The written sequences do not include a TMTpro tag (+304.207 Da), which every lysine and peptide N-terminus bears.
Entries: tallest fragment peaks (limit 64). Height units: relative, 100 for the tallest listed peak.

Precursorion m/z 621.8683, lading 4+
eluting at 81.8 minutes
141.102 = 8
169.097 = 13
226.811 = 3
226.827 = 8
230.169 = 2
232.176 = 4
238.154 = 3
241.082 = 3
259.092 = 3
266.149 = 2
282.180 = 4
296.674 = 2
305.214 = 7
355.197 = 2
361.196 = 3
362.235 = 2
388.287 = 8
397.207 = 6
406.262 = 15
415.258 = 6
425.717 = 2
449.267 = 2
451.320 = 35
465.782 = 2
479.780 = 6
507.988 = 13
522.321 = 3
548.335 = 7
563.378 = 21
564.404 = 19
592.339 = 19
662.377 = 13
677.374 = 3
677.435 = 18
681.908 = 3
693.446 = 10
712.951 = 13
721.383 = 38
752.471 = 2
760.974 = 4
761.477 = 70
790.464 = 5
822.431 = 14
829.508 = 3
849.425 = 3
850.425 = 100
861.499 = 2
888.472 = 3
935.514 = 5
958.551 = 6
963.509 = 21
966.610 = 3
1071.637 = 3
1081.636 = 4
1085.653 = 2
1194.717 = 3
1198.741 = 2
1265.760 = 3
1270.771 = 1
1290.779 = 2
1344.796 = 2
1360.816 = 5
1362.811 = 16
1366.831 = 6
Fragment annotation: [(451.320, "y1"), (564.404, "y2"), (693.446, "y3"), (563.378, "y4^2+"), (677.435, "y6^2+"), (712.951, "y7^2+"), (761.477, "y8^2+"), (507.988, "y8^3+"), (406.262, "b1"), (592.339, "b2"), (721.383, "b3"), (850.425, "b4"), (963.509, "b5"), (752.471, "y8-18^2+"), (822.431, "a4"), (935.514, "a5"), (141.102, "internal-PA-28"), (169.097, "internal-PA"), (241.082, "internal-EE-18"), (259.092, "internal-EE"), (282.180, "internal-IPA"), (397.207, "internal-PALD"), (548.335, "internal-DK"), (677.374, "internal-DKE"), (790.464, "internal-LDKE"), (829.508, "internal-PALDK"), (958.551, "internal-PALDKE"), (305.214, "tag ion")]
Rank 1: TWEEIPALDKELK
Probability: 99%
Modifications: only the fixed ones; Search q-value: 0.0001; Protein: Maltose/maltodextrin-binding periplasmic protein (malE, P0AEX9); Species: Escherichia coli

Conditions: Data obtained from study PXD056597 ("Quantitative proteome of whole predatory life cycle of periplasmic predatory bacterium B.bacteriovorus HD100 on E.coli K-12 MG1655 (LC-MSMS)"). Derived from Bdellovibrio bacteriovorus HD100. Sample conditions: strain: HD100 and K-12 MG1655; material: cell pellet; genotype: wild type; medium: Ca/HEPES buffer. The proteins were cleaved with trypsin. For these measurements the instrument was Orbitrap Fusion Lumos.